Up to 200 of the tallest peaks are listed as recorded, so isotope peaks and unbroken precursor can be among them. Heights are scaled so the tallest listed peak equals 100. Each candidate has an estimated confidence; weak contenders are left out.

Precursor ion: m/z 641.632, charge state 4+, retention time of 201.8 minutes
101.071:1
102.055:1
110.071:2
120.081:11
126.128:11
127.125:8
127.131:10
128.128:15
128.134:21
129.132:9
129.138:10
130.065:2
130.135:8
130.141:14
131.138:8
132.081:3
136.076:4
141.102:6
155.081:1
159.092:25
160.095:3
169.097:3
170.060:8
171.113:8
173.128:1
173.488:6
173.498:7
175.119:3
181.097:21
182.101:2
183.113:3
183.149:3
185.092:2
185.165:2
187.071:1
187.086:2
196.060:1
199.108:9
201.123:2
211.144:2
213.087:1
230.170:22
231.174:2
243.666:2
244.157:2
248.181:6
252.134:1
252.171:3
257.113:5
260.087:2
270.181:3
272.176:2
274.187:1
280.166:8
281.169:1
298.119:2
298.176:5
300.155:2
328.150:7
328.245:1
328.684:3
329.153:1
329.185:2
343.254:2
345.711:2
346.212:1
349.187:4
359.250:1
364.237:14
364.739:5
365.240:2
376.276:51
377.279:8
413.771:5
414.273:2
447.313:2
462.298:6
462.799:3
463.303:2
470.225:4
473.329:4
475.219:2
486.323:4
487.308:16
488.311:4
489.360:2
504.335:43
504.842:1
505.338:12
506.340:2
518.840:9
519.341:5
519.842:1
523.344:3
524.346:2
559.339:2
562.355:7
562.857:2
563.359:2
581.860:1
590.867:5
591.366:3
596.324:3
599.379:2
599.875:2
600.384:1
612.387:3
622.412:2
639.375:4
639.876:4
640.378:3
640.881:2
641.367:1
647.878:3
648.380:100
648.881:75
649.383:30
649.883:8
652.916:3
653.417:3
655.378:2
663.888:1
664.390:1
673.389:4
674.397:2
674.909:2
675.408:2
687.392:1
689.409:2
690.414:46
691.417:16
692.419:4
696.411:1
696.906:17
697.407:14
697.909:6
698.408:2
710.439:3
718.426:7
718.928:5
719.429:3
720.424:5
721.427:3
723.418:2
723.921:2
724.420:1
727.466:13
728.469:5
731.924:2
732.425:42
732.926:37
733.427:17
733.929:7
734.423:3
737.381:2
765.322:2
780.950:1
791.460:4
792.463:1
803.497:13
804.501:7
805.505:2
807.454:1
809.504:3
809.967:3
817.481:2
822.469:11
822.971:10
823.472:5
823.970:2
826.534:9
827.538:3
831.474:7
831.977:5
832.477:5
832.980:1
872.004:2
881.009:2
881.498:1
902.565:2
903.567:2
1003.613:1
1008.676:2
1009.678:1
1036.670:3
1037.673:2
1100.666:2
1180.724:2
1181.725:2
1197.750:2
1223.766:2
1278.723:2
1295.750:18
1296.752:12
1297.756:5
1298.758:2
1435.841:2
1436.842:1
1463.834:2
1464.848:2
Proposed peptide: (tmt)-LRLDVPISGDPAPTVIWQK(tmt)
Est. probability: 99%
Could also be: none close
Modifications: a TMT 6/10/11-plex tag on the N-terminus and a TMT 6/10/11-plex tag on K19
Monoisotopic mass: 2562.4939 Da
Intensity explained: 84%
Observed mass: 2562.499 Da
Residues the ladder does not order: R2-D4
Ions assigned: imm Q (101.071), tag reporter (126.128), tag reporter (127.125), tag reporter (127.131), tag reporter (128.128), tag reporter (128.134), tag reporter (129.132), tag reporter (129.138), tag reporter (130.135), tag reporter (130.141), tag reporter (131.138), internal PA-CO (141.102), imm W (159.092), imm W isotope (160.095), internal PA (169.097), internal PT-CO (171.113), internal IS-CO (173.128), internal PT-H2O (181.097), internal PT-H2O isotope (182.101), internal IS-H2O (183.113), internal PI-CO (183.149), internal DP-CO (185.092), internal PT (199.108), internal IS (201.123), internal PI (211.144), internal DP (213.087), tag ion (230.170), tag ion isotope (231.174), y2-NH3++ (244.157), internal SGD (260.087), internal PIS-H2O (280.166), internal PIS-H2O isotope (281.169), internal PIS (298.176), b1 (343.254), y3++ (345.711), y3++ isotope (346.212), y1-NH3 (359.250), b4++ (364.237), b4++ isotope (364.739), b4++ 2nd isotope (365.240), y1 (376.276), y1 isotope (377.279), b5++ (413.771), b5++ isotope (414.273), b6++ (462.298), b6++ isotope (462.799), b6++ 2nd isotope (463.303), internal PISGD (470.225), y2-H2O (486.323), y2-NH3 (487.308), y2-NH3 isotope (488.311), y2 (504.335), y2 isotope (505.338), y2 2nd isotope (506.340), b7++ (518.840), b7++ isotope (519.341), b7++ 2nd isotope (519.842), b8++ (562.355), b8++ isotope (562.857), b8++ 2nd isotope (563.359), b9-H2O++ (581.860), b9++ (590.867), b9++ isotope (591.366), b10-H2O++ (639.375), b10-H2O++ isotope (639.876), b10-H2O++ 2nd isotope (640.378), b10-H2O++ 3rd isotope (640.881), b10++ (648.380), b10++ isotope (648.881), b10++ 2nd isotope (649.383), b10++ 3rd isotope (649.883), y3-NH3 (673.389), y3-NH3 isotope (674.397), y3 (690.414), y3 isotope (691.417), y3 2nd isotope (692.419), b11++ (696.906), b11++ isotope (697.407), b11++ 2nd isotope (697.909), b11++ 3rd isotope (698.408), b4-NH3 (710.439), b12-H2O++ (723.418), b12-H2O++ isotope (723.921), b12-H2O++ 2nd isotope (724.420), b4 (727.466), b4 isotope (728.469), b12++ (732.425), b12++ isotope (732.926), b12++ 2nd isotope (733.427), b12++ 3rd isotope (733.929), b13++ (780.950), y4 (803.497), y4 isotope (804.501), y4 2nd isotope (805.505), b5-NH3 (809.504), b14-H2O++ (822.469), b14-H2O++ isotope (822.971), b14-H2O++ 2nd isotope (823.472), b14-H2O++ 3rd isotope (823.970), b5 (826.534), b5 isotope (827.538), b14++ (831.474), b14++ isotope (831.977), b14++ 2nd isotope (832.477), b14++ 3rd isotope (832.980), b15-H2O++ (872.004), b15++ (881.009), y5 (902.565), y5 isotope (903.567), y6 (1003.613), a7 (1008.676), a7 isotope (1009.678), b7 (1036.670), b7 isotope (1037.673), y7 (1100.666), b9 (1180.724), b9 isotope (1181.725), b10-NH3 (1278.723), b10 (1295.750), b10 isotope (1296.752), b10 2nd isotope (1297.756), b10 3rd isotope (1298.758), a12 (1435.841), a12 isotope (1436.842), b12 (1463.834), b12 isotope (1464.848)

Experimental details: Derived from Sus scrofa domesticus. Sample conditions: strain: Large White; material: myocardial tissue. Digestion enzyme: trypsin. Note that the data were acquired on Orbitrap Fusion with HCD fragmentation.